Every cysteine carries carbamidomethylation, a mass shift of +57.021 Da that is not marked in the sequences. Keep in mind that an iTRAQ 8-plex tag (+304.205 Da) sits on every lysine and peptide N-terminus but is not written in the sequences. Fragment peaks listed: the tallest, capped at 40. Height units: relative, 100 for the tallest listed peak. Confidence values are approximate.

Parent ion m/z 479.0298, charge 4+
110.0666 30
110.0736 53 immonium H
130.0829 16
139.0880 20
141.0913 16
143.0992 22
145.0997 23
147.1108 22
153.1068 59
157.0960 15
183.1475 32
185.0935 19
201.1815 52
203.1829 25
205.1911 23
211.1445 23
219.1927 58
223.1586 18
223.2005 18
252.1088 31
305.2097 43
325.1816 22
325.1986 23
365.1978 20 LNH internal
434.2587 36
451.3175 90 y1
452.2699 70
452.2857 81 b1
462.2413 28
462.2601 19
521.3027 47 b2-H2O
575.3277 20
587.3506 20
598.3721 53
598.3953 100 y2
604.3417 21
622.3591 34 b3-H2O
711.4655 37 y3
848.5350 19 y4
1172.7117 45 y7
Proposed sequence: FSTTPLNHIFK (0.99)
Mods: only the fixed ones; Bond coverage: 6 of 10; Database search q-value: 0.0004; Neutral mass: 1912.090 Da

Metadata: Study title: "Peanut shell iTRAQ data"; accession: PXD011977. The sample analysed here came from Arachis hypogaea. Recorded for this sample: run type: fraction series; material: shell; extract: high-pH reversed-phase peptide fraction; itraq channels: mixed treatment conditions. Enzymatic digestion was performed using trypsin. Spectrometer: TripleTOF 5600.